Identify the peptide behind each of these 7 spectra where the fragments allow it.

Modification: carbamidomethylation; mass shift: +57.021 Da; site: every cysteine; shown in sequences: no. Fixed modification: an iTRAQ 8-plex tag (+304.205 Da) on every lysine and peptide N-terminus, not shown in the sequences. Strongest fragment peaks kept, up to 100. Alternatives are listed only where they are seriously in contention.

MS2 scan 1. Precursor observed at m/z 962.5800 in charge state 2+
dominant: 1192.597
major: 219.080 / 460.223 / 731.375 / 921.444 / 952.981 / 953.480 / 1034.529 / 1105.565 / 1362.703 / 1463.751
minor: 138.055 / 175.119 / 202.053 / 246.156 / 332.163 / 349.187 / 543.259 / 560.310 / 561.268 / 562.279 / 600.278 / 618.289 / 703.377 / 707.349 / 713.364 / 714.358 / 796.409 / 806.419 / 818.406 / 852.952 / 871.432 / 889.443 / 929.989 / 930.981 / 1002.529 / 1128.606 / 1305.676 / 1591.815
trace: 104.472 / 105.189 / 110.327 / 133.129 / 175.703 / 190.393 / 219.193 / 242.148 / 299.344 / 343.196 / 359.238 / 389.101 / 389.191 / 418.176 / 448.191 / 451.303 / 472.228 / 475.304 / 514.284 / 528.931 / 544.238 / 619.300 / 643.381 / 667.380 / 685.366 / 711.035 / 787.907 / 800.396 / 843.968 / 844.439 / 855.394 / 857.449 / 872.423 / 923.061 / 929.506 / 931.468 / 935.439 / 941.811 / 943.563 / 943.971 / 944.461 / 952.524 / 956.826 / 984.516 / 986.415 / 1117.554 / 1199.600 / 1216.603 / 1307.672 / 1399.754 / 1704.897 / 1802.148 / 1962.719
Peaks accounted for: nothing assigned
Candidates: unknown

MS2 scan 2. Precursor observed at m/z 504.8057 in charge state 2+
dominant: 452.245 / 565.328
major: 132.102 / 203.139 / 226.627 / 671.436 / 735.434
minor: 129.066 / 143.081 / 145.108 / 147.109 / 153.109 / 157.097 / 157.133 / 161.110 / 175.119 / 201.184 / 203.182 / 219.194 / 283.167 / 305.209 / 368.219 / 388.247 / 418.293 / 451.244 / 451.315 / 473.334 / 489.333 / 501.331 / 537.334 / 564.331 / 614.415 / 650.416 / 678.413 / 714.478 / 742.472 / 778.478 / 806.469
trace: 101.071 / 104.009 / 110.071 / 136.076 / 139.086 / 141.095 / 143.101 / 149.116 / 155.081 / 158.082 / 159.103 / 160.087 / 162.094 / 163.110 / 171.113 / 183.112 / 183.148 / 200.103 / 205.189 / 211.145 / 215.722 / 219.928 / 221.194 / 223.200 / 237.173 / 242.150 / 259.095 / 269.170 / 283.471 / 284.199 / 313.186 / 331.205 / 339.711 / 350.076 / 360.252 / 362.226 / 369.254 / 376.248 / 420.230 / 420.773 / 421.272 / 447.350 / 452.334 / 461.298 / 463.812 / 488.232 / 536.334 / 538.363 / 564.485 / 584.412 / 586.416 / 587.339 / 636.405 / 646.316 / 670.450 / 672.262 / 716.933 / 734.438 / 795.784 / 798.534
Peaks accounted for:
101.071	internal GA-CO
129.066	internal GA
132.102	y1
143.081	internal AA
171.113	internal LG
200.103	internal GAA
203.139	y2
242.150	internal LGA
305.209	intact tag
313.186	y4-H2O
452.245	b1
501.331	b2-CH4SO
537.334	a2
565.328	b2
614.415	b3-CH4SO
650.416	a3
671.436	b4-CH4SO
678.413	b3
735.434	b4
742.472	b5-CH4SO
778.478	a5
806.469	b5
Candidates:
#1 M(+15.99)LLGAAL	0.80

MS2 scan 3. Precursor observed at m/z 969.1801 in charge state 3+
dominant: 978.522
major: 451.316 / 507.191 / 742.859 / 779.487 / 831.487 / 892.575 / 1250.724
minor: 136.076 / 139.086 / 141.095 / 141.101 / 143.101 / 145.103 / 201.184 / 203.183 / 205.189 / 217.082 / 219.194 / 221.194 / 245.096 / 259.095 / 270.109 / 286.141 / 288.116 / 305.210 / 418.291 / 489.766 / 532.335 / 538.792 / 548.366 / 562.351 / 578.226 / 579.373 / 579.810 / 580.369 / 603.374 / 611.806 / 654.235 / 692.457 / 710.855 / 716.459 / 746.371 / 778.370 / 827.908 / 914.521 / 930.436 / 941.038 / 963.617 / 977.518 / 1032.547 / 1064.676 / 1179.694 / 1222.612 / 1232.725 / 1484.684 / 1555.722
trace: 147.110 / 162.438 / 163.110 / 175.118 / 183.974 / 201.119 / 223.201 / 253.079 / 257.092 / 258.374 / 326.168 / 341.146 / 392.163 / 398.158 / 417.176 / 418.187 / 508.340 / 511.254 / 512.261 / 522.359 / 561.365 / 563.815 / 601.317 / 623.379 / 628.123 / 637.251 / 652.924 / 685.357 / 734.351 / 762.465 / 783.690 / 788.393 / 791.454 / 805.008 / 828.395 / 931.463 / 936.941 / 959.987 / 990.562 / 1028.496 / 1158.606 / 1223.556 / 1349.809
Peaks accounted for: nothing assigned
Candidates: unassigned

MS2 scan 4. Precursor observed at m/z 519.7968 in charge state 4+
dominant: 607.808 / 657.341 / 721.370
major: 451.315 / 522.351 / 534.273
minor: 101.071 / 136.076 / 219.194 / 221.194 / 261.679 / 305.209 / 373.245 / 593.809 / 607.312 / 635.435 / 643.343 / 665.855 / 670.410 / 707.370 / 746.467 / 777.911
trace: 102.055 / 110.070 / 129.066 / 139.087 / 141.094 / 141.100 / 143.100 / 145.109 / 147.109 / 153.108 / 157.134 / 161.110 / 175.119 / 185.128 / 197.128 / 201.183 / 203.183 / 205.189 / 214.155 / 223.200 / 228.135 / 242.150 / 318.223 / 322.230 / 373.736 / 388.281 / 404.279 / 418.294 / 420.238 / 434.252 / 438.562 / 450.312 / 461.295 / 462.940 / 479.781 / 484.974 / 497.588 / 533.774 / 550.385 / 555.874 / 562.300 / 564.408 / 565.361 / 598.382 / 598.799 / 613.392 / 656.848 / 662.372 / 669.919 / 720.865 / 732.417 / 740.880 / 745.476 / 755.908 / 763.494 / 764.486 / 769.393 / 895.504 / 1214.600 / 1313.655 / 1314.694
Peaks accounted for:
101.071	immonium Q
102.055	immonium E
157.134	internal LA-CO
185.128	internal LA
214.155	internal QL-CO
228.135	internal VQ
242.150	internal QL
261.679	y2++
305.209	intact tag
318.223	y3++
373.736	y4-NH3++
434.252	b1
451.315	y1
522.351	y2
534.273	b7++
598.799	b8-H2O++
607.808	b8++
635.435	y3
657.341	b9++
721.370	b10++
746.467	y4-NH3
763.494	y4
769.393	b11-NH3++
777.911	b11++
1214.600	b8
1313.655	b9
Candidates:
#1 EGSRFGEFVQLAK	0.95

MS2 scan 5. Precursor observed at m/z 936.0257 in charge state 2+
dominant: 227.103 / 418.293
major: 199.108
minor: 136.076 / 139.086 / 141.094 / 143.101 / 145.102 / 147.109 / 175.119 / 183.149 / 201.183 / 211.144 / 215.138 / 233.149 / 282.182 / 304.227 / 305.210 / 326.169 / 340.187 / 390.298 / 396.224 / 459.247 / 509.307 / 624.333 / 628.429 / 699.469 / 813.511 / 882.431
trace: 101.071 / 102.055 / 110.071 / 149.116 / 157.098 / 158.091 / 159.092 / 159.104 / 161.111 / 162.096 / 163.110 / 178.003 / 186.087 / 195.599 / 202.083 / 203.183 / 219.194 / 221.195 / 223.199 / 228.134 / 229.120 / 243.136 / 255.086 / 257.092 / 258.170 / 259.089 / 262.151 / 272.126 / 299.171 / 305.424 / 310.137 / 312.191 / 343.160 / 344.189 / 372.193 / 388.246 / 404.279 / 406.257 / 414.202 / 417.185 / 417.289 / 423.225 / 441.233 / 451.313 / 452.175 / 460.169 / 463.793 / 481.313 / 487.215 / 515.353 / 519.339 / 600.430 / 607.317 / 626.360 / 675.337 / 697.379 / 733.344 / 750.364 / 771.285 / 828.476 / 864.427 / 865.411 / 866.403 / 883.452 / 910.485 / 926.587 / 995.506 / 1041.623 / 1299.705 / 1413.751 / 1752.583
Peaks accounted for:
102.055	y1-H2O
215.138	y2-H2O
233.149	y2
282.182	internal PLA
299.171	internal LAN
305.210	intact tag
340.187	internal LPE
343.160	internal NLD
390.298	a1
396.224	internal PLAN
418.293	b1
441.233	y4-H2O
459.247	y4
509.307	internal PLANL
515.353	b2
600.430	a3
624.333	internal PLANLD
628.429	b3
699.469	b4
813.511	b5
926.587	b6
1041.623	b7
1299.705	b10
Candidates:
#1 IPLANLDGSNLPELT	0.95

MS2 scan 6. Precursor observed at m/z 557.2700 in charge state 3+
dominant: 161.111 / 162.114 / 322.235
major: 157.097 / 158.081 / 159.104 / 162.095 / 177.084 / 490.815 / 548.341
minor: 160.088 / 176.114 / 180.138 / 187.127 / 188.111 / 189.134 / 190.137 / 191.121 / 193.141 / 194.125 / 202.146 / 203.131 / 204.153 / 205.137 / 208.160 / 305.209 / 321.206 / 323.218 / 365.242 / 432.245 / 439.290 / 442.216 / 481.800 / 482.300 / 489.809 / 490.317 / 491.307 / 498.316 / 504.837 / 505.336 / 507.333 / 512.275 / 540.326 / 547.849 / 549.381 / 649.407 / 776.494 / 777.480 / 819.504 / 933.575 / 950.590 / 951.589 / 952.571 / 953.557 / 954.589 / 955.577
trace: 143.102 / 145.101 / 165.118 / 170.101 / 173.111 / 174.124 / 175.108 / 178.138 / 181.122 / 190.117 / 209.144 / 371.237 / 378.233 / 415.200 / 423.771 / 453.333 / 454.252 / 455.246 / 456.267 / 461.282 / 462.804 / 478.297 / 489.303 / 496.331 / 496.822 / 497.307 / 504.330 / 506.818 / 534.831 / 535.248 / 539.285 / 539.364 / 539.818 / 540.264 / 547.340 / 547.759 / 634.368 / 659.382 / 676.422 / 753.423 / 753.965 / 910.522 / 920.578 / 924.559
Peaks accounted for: nothing assigned
Candidates: unknown

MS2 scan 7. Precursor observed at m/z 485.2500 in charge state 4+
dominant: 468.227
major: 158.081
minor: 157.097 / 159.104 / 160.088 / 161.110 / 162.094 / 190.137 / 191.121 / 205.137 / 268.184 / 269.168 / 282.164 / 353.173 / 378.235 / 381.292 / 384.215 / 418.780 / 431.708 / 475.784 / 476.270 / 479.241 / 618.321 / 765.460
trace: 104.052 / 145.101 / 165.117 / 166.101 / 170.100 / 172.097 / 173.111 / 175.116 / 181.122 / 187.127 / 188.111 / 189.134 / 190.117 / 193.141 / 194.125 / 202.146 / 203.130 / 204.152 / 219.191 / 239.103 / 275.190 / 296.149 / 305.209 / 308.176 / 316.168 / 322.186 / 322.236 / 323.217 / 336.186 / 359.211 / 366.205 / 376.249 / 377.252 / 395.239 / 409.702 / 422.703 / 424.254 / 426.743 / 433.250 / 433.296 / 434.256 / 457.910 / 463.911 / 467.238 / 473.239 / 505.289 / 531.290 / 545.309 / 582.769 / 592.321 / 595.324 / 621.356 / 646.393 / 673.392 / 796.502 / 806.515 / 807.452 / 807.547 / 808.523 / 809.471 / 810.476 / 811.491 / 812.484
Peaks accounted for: nothing assigned
Candidates: none found

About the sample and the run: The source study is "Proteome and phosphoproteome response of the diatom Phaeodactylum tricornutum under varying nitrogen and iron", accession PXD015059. Sampled organism(s): Phaeodactylum tricornutum. Proteins were subjected to digestion with trypsin. The spectra were recorded on LTQ Orbitrap Velos.